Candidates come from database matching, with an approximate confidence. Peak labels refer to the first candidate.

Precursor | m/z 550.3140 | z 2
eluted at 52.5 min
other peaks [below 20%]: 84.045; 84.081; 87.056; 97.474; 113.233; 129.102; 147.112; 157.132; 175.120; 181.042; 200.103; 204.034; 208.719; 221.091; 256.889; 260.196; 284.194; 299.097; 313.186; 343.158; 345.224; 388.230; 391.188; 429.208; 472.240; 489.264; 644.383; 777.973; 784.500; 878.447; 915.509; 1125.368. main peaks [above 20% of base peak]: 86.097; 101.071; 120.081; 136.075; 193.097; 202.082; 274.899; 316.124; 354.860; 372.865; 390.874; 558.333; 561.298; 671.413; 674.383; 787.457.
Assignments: {"y1 +R": 175.12, "y3 +VN": 388.23, "y5 +GL": 558.33, "y6 +L": 671.41, "y7 +L": 784.50, "b2 +SN": 202.08, "b3 +N": 316.12, "b4 +L": 429.21, "b3-17": 299.10, "internal-LLG": 284.19, "imm(L/I)": 86.10, "imm(N)": 87.06}
Call: SNNLLGLVNR 99%
Modifications: none; Chemical formula: C46H82N16O15; Calculated monoisotopic mass: 1098.6146 Da; Mass error: -1.0 ppm; Explained intensity: 37%; Backbone bonds with an ion: 6 of 9; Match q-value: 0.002

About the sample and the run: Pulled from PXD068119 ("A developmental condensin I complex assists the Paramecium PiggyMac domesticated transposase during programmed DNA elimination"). Sample from Paramecium tetraurelia. Enzyme used for proteolysis: trypsin. MS/MS acquired on timsTOF Pro 2.